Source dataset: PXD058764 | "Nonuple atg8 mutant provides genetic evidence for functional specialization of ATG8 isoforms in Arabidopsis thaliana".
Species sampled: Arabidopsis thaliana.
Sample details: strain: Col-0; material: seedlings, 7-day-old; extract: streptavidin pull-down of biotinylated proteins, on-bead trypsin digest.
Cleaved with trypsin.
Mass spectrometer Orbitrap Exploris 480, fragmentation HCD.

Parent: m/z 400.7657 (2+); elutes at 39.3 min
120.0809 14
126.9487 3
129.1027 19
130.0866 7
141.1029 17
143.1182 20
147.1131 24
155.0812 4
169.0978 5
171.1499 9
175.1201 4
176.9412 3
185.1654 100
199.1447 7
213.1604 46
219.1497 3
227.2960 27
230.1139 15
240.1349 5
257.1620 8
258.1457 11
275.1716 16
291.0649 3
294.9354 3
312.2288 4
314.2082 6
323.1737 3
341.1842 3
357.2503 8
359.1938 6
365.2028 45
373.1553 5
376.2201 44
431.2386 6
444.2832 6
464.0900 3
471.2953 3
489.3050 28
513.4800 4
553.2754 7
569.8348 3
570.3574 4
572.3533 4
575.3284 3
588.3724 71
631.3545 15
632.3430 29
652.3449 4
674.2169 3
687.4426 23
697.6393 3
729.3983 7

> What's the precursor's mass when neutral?
Neutral mass = 2 × (m/z − 1.00728) = 799.517 Da.

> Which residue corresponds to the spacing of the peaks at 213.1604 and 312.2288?
Measured gap 99.0684 versus residue mass 99.0684: a match to valine (V).

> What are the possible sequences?
- IVVITQK 99%

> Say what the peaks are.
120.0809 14 ?
126.9487 3 ?
129.1027 19 y1-H2O+
130.0866 7 y1-NH3+
141.1029 17 ?
143.1182 20 ?
147.1131 24 y1+
155.0812 4 ?
169.0978 5 ?
171.1499 9 internal-VV-CO
175.1201 4 ?
176.9412 3 ?
185.1654 100 a2+
199.1447 7 internal-VV
213.1604 46 b2+
219.1497 3 ?
227.2960 27 ?
230.1139 15 internal-TQ
240.1349 5 ?
257.1620 8 y2-H2O+
258.1457 11 y2-NH3+
275.1716 16 y2+
291.0649 3 ?
294.9354 3 ?
312.2288 4 b3+
314.2082 6 internal-VIT
323.1737 3 ?
341.1842 3 ?
357.2503 8 ?
359.1938 6 y3-NH3+
365.2028 45 ?
373.1553 5 ?
376.2201 44 y3+
431.2386 6 ?
444.2832 6 ?
464.0900 3 ?
471.2953 3 y4-H2O+
489.3050 28 y4+
513.4800 4 ?
553.2754 7 ?
569.8348 3 ?
570.3574 4 y5-H2O+
572.3533 4 ?
575.3284 3 ?
588.3724 71 y5+
631.3545 15 ?
632.3430 29 ?
652.3449 4 ?
674.2169 3 ?
687.4426 23 y6+
697.6393 3 ?
729.3983 7 ?